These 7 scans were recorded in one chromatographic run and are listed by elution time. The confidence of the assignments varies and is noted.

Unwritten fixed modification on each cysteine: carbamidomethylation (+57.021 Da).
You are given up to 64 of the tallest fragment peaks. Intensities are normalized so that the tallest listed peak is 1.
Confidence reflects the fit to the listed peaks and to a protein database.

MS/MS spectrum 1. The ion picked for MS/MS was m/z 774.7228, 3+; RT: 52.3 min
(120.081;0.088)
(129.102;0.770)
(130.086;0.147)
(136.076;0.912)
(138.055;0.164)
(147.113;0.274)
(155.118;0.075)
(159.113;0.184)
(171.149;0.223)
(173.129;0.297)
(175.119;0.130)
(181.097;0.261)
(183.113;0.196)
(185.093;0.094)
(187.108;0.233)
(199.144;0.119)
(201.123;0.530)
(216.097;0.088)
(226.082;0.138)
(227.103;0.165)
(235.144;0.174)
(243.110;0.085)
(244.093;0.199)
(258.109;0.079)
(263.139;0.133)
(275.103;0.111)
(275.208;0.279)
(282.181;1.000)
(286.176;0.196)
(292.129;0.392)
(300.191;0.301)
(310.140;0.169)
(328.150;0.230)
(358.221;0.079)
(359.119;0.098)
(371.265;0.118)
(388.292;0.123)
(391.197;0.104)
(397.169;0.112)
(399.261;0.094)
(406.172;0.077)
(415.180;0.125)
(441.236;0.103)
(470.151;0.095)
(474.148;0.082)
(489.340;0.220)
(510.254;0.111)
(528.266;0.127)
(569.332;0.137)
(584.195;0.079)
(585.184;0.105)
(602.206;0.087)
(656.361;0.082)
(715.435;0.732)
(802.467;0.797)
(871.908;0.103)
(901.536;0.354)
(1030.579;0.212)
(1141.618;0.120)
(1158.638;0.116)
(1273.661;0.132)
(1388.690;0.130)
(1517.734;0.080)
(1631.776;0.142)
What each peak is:
  147.113 y1
  275.208 y2
  388.292 y3
  489.340 y4
  715.435 y6
  358.221 y6²⁺
  802.467 y7
  901.536 y8
  1030.579 y9
  1158.638 y10
  1273.661 y11
  1388.690 y12
  1517.734 y13
  1631.776 y14
  201.123 b2
  300.191 b3
  399.261 b4
  129.102 y1-H2O
  130.086 y1-NH3
  371.265 y3-NH3
  1141.618 y10-NH3
  871.908 y15-NH3²⁺
  183.113 b2-H2O
  282.181 b3-H2O
  173.129 a2
  159.113 internal-SV-CO
  171.149 internal-VV-CO
  185.093 internal-SP
  187.108 internal-SV
  199.144 internal-VV
  216.097 internal-NE-CO
  226.082 internal-NE-H2O
  227.103 internal-PE
  235.144 internal-VY-CO
  243.110 internal-QN
  244.093 internal-NE
  258.109 internal-QE
  263.139 internal-VY
  286.176 internal-SVV
  292.129 internal-YQ
  310.140 internal-PET-H2O
  328.150 internal-PET
  359.119 internal-NED
  391.197 internal-VYQ
  406.172 internal-YQN
  415.180 internal-SPET
  441.236 internal-PETL
  474.148 internal-NEDD
  569.332 internal-PETLK
  136.076 immonium Y
Proposed peptides:
#1 LSVVYQNEDDQEVSPETLKK isolated at M+1 (0.99)
Theoretical neutral mass: 2320.1434 Da; Cleavages seen: 16 of 19; Residues the ladder does not order: L1-S2, Y5-Q6, P15-E16

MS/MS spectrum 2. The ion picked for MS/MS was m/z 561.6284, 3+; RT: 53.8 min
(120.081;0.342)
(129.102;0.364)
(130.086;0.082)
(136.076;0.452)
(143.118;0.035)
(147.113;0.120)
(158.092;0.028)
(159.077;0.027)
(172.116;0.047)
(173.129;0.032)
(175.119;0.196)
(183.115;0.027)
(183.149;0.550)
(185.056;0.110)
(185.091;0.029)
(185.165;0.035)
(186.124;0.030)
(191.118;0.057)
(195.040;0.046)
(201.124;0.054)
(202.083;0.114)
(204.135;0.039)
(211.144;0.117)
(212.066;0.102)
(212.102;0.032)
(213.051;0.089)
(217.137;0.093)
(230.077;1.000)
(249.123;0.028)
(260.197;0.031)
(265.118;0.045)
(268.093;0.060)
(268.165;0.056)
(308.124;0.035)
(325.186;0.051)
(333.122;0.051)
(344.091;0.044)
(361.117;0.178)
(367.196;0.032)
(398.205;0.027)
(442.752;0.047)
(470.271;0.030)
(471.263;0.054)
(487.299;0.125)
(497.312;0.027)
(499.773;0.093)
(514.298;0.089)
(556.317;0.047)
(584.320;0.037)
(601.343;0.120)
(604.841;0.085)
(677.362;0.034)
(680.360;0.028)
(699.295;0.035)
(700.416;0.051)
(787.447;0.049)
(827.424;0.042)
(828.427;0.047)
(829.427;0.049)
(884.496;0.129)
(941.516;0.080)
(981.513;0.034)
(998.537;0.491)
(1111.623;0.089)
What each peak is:
  175.119 y1
  487.299 y4
  601.343 y5
  700.416 y6
  787.447 y7
  884.496 y8
  442.752 y8²⁺
  941.516 y9
  471.263 y9²⁺
  998.537 y10
  499.773 y10²⁺
  1111.623 y11
  556.317 y11²⁺
  604.841 y12²⁺
  230.077 b2
  361.117 b3
  158.092 y1-NH3
  470.271 y4-NH3
  584.320 y5-NH3
  981.513 y10-NH3
  212.066 b2-H2O
  213.051 b2-NH3
  344.091 b3-NH3
  202.083 a2
  333.122 a3
  183.149 internal-IP-CO
  185.091 internal-PS
  211.144 internal-IP
  212.102 internal-NP
  268.165 internal-PIG
  325.186 internal-PIGG
  398.205 internal-PSVN
Proposed peptides:
#1 DNMIPIGGPSVNPSKR isolated at M+1 (0.99)
Theoretical neutral mass: 1680.8617 Da; Cleavages seen: 12 of 15; Residues the ladder does not order: D1-N2, P13-K15

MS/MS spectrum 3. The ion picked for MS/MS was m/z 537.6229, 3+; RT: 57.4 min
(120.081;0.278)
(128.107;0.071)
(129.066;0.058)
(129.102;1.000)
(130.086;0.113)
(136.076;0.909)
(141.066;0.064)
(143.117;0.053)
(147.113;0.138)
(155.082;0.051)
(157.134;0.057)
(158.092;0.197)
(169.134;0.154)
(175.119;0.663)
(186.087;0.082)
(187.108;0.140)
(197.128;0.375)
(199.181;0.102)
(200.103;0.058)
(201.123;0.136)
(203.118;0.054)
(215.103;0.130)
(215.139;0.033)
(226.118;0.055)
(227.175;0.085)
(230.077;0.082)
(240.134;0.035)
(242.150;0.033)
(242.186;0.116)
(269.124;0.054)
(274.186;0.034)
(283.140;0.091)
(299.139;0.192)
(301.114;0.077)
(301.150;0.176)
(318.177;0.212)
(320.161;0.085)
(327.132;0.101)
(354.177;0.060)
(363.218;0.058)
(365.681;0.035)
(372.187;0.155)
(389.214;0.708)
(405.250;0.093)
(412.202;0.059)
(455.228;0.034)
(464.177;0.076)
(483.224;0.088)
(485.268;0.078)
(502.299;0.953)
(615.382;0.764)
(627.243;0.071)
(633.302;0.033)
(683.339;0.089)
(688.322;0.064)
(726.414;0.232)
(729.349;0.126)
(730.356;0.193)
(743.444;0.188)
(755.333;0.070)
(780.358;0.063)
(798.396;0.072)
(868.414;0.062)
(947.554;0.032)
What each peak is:
  175.119 y1
  318.177 y2
  389.214 y3
  502.299 y4
  615.382 y5
  743.444 y6
  242.186 b2
  405.250 b3
  683.339 b5
  868.414 b7
  158.092 y1-NH3
  301.150 y2-NH3
  372.187 y3-NH3
  485.268 y4-NH3
  726.414 y6-NH3
  363.218 y6-H2O²⁺
  780.358 b6-NH3
  186.087 internal-NA
  187.108 internal-AE(me)-CO
  199.181 internal-LL-CO
  200.103 internal-AQ
  215.103 internal-AE(me)
  227.175 internal-LL
  230.077 internal-DN
  242.150 internal-QL
  299.139 internal-YY-CO
  301.114 internal-DNA
  327.132 internal-YY
  455.228 internal-KYY
  464.177 internal-YDNA
  136.076 immonium Y
Proposed peptides:
#1 LKYYDNAQLLAE(me)R (0.90)
Theoretical neutral mass: 1609.8464 Da; Cleavages seen: 9 of 12; Residues the ladder does not order: L1-K2, Y4-D5, N6-A7

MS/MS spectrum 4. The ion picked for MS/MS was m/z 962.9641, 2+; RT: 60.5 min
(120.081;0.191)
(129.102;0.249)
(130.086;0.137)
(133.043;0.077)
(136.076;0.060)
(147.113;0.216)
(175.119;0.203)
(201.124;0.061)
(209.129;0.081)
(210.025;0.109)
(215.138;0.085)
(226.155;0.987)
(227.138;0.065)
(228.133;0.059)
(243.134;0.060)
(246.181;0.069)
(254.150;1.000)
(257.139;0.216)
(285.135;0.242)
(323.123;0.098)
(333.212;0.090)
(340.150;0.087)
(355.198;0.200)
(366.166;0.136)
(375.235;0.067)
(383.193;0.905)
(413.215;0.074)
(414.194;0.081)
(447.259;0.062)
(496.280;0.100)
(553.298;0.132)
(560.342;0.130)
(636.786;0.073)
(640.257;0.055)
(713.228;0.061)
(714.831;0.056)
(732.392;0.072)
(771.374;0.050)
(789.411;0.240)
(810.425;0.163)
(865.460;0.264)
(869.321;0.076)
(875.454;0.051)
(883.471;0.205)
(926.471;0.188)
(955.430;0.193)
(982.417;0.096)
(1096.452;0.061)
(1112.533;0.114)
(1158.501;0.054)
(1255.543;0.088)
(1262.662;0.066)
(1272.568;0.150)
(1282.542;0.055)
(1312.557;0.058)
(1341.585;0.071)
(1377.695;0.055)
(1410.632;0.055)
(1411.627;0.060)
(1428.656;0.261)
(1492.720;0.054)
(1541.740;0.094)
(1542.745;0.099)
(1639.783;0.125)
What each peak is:
  175.119 y1
  375.235 y3
  875.454 y7
  1262.662 y10
  1377.695 y11
  1492.720 y12
  1639.783 y13
  285.135 b2
  414.194 b3-H2O
  257.139 a2
  120.081 immonium F
  133.043 immonium C(cam)
Proposed peptides:
#1 HFFDDCKVQ(deam)LEESIR isolated at M+1 (0.15)
#2 HFFDDCKVQLEESIR isolated at M+2 (0.15)

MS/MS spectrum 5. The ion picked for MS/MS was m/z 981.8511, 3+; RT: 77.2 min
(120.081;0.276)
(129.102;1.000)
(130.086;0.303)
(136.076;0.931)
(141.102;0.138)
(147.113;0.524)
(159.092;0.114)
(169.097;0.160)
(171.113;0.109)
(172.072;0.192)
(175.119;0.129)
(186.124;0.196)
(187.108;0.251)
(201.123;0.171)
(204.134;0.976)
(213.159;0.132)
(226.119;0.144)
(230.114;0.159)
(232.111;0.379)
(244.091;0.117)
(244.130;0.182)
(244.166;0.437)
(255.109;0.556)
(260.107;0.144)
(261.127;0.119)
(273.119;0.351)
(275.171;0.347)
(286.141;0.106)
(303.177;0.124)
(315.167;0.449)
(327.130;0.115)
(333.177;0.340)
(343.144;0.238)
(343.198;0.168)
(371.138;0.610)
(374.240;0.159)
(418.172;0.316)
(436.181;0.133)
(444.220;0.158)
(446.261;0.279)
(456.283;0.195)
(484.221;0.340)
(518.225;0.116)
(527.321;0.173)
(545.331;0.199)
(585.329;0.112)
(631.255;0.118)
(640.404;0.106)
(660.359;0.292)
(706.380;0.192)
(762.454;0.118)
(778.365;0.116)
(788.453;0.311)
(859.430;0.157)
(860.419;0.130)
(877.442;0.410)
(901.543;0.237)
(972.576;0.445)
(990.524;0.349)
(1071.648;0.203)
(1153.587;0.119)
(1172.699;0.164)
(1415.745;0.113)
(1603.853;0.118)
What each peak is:
  147.113 y1
  204.134 y2
  333.177 y3
  446.261 y4
  545.331 y5
  660.359 y6
  788.453 y7
  901.543 y8
  972.576 y9
  1071.648 y10
  1172.699 y11
  1603.853 y15
  172.072 b2
  273.119 b3
  436.181 b4
  877.442 b8
  990.524 b9
  1153.587 b10
  129.102 y1-H2O
  130.086 y1-NH3
  186.124 y2-H2O
  187.108 y2-NH3
  315.167 y3-H2O
  527.321 y5-H2O
  255.109 b3-H2O
  418.172 b4-H2O
  518.225 b5-NH3
  859.430 b8-H2O
  860.419 b8-NH3
  171.113 internal-VA
  201.123 internal-TV
  213.159 internal-VI
  230.114 internal-QT
  244.091 internal-DQ
  244.130 internal-DK
  343.198 internal-VDK
  456.283 internal-DKVI
  136.076 immonium Y
Proposed peptides:
#1 NGTYVDKVIYSVSTDQTVALKDVIEGK isolated at M+1 (0.99)
Theoretical neutral mass: 2941.5284 Da; Cleavages seen: 18 of 26; Residues the ladder does not order: N1-G2, V5-V8, S11-V12, S13-Q16

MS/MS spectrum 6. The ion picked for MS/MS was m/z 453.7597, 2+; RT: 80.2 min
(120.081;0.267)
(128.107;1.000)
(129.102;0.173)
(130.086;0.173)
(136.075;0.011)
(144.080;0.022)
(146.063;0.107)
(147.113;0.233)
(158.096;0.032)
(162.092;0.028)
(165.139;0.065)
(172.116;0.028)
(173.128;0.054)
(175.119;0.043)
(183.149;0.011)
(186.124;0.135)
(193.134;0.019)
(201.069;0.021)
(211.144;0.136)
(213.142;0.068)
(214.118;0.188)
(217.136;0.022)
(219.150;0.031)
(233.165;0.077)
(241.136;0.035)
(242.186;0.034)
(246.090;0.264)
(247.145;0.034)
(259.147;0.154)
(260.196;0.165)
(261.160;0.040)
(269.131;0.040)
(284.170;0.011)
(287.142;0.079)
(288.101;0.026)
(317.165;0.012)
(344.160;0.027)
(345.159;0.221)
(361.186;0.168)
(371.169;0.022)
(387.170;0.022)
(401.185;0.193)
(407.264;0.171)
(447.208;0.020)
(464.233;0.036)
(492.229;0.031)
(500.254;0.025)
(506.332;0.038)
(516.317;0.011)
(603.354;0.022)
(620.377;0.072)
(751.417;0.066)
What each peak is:
  147.113 y1
  260.196 y2
  407.264 y3
  506.332 y4
  620.377 y5
  751.417 y6
  287.142 b2
  401.185 b3
  500.254 b4
  129.102 y1-H2O
  130.086 y1-NH3
  242.186 y2-H2O
  603.354 y5-NH3
  269.131 b2-H2O
  128.107 a1
  259.147 a2
  186.124 internal-NV-CO
  214.118 internal-NV
  219.150 internal-VF-CO
  233.165 internal-FL-CO
  246.090 internal-MN
  247.145 internal-VF
  261.160 internal-FL
  345.159 internal-MNV
  361.186 internal-NVF
  492.229 internal-MNVF
  120.081 immonium F
Proposed peptides:
#1 (ac)-LMNVFLK (0.90)
Theoretical neutral mass: 905.5045 Da; Cleavages seen: 6 of 6; Residues the ladder does not order: none

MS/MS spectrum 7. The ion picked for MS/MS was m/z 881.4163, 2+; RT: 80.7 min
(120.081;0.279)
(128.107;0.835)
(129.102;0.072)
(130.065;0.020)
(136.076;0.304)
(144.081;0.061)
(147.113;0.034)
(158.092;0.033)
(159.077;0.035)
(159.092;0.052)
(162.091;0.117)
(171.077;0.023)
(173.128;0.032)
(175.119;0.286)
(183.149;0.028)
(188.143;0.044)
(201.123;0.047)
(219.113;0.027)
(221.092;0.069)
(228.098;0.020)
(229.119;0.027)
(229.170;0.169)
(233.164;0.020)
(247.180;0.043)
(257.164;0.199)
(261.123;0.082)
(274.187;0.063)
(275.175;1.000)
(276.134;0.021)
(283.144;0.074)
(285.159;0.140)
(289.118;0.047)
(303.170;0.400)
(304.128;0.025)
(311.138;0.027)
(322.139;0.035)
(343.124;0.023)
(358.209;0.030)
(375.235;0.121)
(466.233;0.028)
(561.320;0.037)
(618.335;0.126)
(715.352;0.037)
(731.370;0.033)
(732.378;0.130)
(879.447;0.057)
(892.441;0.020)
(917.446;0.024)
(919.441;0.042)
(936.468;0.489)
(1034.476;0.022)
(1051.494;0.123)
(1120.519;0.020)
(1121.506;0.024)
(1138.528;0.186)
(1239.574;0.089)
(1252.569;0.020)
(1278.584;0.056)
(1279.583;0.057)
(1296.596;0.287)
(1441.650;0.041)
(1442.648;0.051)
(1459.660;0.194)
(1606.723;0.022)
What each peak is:
  175.119 y1
  274.187 y2
  375.235 y3
  618.335 y5
  732.378 y6
  879.447 y7
  936.468 y8
  1051.494 y9
  1138.528 y10
  1239.574 y11
  1296.596 y12
  1459.660 y13
  1606.723 y14
  303.170 b2
  466.233 b3
  158.092 y1-NH3
  358.209 y3-NH3
  715.352 y6-NH3
  919.441 y8-NH3
  1034.476 y9-NH3
  1120.519 y10-H2O
  1121.506 y10-NH3
  1278.584 y12-H2O
  1441.650 y13-H2O
  285.159 b2-H2O
  128.107 a1
  275.175 a2
  159.077 internal-GT
  173.128 internal-TV-CO
  201.123 internal-TV
  221.092 internal-YG
  283.144 internal-FY-CO
  304.128 internal-YGT-H2O
  311.138 internal-FY
  322.139 internal-YGT
  120.081 immonium F
  136.076 immonium Y
  159.092 immonium W
  1279.583 y12-H2O+i
  1442.648 y13-H2O+i
Proposed peptides:
#1 (ac)-LFYGTSDGFNGWTVR (0.80)

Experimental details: Sample source (organism): Treponema denticola ATCC 35405. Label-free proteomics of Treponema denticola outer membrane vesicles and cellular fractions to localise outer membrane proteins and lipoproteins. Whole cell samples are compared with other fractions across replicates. The sample: strain: ATCC 35405. The digest was prepared with trypsin. The instrument used was Q Exactive.